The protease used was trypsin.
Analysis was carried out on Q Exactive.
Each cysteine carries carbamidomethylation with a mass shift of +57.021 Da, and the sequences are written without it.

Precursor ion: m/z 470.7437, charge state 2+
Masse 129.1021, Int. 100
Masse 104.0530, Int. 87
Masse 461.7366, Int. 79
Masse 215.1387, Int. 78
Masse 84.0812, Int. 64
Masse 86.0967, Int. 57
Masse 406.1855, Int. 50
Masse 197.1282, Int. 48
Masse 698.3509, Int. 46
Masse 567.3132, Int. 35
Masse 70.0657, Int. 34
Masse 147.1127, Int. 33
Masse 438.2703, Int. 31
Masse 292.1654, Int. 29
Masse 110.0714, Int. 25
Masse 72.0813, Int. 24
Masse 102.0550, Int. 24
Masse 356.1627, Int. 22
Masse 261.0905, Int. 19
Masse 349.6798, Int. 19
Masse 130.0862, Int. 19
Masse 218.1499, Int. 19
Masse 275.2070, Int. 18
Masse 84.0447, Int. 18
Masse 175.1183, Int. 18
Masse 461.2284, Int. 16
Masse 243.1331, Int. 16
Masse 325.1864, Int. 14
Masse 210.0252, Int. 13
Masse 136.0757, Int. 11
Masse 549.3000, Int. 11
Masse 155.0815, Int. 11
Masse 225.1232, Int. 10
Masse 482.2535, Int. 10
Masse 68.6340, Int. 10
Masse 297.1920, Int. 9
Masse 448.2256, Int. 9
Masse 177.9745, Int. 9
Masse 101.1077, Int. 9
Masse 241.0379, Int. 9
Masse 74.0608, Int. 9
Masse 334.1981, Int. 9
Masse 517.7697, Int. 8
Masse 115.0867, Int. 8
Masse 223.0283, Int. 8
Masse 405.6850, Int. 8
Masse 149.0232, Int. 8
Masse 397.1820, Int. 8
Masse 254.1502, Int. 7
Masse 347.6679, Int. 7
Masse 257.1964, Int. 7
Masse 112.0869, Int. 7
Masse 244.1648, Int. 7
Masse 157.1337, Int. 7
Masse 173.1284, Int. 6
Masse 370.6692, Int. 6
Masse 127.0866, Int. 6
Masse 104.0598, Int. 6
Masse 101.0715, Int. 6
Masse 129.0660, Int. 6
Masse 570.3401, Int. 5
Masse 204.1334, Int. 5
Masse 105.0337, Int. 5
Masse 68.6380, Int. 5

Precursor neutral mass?
With 1.00728 as the proton mass, (m/z − 1.00728) × 2 = 939.473 Da.

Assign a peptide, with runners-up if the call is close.
#1 ELMEYKK	0.99

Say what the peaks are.
147.1127 y1; 275.2070 y2; 438.2703 y3; 567.3132 y4; 698.3509 y5; 349.6798 y5^2; 243.1331 b2; 129.1021 y1-H2O; 130.0862 y1-NH3; 257.1964 y2-H2O; 549.3000 y4-H2O; 225.1232 b2-H2O; 356.1627 b3-H2O; 102.0550 a1; 215.1387 a2; 461.7366 precursor-H2O^2; 261.0905 int(ME); 292.1654 int(YK); 84.0447 E-H2O immonium; 84.0812 K-NH3 immonium; 86.0967 L/I immonium; 101.1077 K immonium; 104.0530 M immonium; 136.0757 Y immonium

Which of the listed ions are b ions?
b2.

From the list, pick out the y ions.
y1, y2, y3, y4 and y5.

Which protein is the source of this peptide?
E3 ubiquitin-protein ligase RBBP6 (RBBP6, Q7Z6E9, Homo sapiens), residues 668 to 674 (other genes whose proteins hold it: 1).